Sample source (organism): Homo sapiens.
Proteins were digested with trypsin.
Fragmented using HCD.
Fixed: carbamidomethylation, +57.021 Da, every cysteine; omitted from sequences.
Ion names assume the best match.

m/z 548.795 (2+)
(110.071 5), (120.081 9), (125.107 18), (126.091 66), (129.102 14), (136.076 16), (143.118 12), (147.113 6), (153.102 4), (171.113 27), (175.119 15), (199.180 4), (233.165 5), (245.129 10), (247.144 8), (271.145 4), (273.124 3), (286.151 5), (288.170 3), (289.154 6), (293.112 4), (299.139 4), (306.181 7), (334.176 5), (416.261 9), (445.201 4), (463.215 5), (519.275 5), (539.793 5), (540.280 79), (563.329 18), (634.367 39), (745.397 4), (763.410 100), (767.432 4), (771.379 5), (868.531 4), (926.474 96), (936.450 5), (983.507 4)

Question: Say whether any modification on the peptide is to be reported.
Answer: Yes: acetylation on the N-terminus.

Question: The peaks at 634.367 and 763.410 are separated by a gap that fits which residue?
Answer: The gap comes to 129.043. The residue that fits is glutamate (E), residue mass 129.043.

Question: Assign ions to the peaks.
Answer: immonium F 120.081, immonium Y 136.076, a1+ 143.118, b1+ 171.113, y1+ 175.119, y2-NH3+ 286.151, internal YE 293.112, a2+ 306.181, b2+ 334.176, y3+ 416.261, b3+ 463.215, parent-NH3++ 540.280, y4+ 563.329, y5+ 634.367, y6-H2O+ 745.397, y6+ 763.410, y7+ 926.474

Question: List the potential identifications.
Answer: (+42.01)-KYEAFLQR
Confidence: 99%

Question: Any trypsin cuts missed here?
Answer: No cut occurred after K1, so the count is 1.

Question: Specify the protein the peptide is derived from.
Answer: Unconventional myosin-Ic (MYO1C, O00159), residues 667 to 674.